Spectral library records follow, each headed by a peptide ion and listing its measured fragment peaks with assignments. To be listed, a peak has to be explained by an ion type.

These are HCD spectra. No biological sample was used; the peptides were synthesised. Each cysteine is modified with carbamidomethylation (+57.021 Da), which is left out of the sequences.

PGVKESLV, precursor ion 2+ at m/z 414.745
m/z 118.086, RelativeIntensity 100.0, id y1; m/z 127.087, RelativeIntensity 13.3, id a2; m/z 155.081, RelativeIntensity 51.4, id b2; m/z 173.128, RelativeIntensity 27.9, id int(SL-CO); m/z 201.123, RelativeIntensity 20.9, id int(SL); m/z 226.156, RelativeIntensity 8.8, id a3; m/z 231.170, RelativeIntensity 26.5, id y2; m/z 240.134, RelativeIntensity 14.0, id int(KE-H2O);
m/z 247.142, RelativeIntensity 7.2, id b5-H2O^2; m/z 254.150, RelativeIntensity 35.4, id b3; m/z 258.146, RelativeIntensity 9.0, id int(KE); m/z 285.191, RelativeIntensity 7.0, id int(GVK); m/z 290.655, RelativeIntensity 10.4, id b6-H2O^2; m/z 299.663, RelativeIntensity 17.2, id b6^2; m/z 347.200, RelativeIntensity 37.7, id b7-H2O^2; m/z 356.205, RelativeIntensity 36.2, id b7^2;
m/z 382.245, RelativeIntensity 23.0, id b4; m/z 405.741, RelativeIntensity 7.7, id precursor-H2O^2; m/z 458.260, RelativeIntensity 22.9, id int(KESL); m/z 493.277, RelativeIntensity 40.4, id b5-H2O; m/z 511.286, RelativeIntensity 28.1, id b5; m/z 557.328, RelativeIntensity 10.4, id y5-H2O; m/z 575.340, RelativeIntensity 31.1, id y5; m/z 580.309, RelativeIntensity 24.0, id b6-H2O;
m/z 598.319, RelativeIntensity 48.5, id b6; m/z 674.410, RelativeIntensity 17.1, id y6; m/z 683.410, RelativeIntensity 23.3, id a7; m/z 693.393, RelativeIntensity 30.6, id b7-H2O; m/z 711.403, RelativeIntensity 78.6, id b7; m/z 713.423, RelativeIntensity 9.7, id y7-H2O; m/z 731.430, RelativeIntensity 66.8, id y7
Confidence in the match: firm